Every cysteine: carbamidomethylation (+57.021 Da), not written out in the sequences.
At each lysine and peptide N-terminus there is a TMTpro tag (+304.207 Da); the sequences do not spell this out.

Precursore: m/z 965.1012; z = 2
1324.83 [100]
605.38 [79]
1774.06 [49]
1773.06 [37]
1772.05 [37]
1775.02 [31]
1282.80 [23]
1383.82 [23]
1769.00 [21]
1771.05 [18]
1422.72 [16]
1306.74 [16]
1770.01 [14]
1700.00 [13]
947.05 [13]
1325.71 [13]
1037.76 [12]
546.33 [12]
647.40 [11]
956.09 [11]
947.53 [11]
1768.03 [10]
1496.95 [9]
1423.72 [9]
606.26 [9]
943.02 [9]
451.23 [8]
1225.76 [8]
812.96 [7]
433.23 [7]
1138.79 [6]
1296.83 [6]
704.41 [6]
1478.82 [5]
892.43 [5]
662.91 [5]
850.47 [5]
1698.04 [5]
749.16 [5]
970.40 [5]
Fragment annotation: y1 451.23, y3 605.38, y4 1037.76, y5 1138.79, y6 1225.76, y7 1282.80, y8 1383.82, y9 1496.95, y9^2 749.16, b2 433.23, b3 546.33, b4 647.40, b5 704.41, b7 892.43, b8 1324.83, b8^2 662.91, b8-H2O 1306.74, a8 1296.83, parent-H2O^2 956.09, y3+i 606.26, b8+i 1325.71
First choice: GALTGSTKPGK - 99%
Precursor mass error: +0.1 ppm
Intensity explained: 54%
Backbone bonds with an ion: 8 of 10
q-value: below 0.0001
Source protein: Peptidase S8/S53 domain-containing protein (KY5_5080, A0A291QEW0)
Precursor neutral mass: 1928.188 Da
Residues whose order the peaks leave open: G1-A2, P9-G10

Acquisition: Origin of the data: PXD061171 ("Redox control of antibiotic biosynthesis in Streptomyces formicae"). The biological material was derived from Streptomyces formicae. Digested with trypsin. Precursors were fragmented using CID; instrument: Orbitrap Eclipse. Fragment tolerance: 0.5 m/z.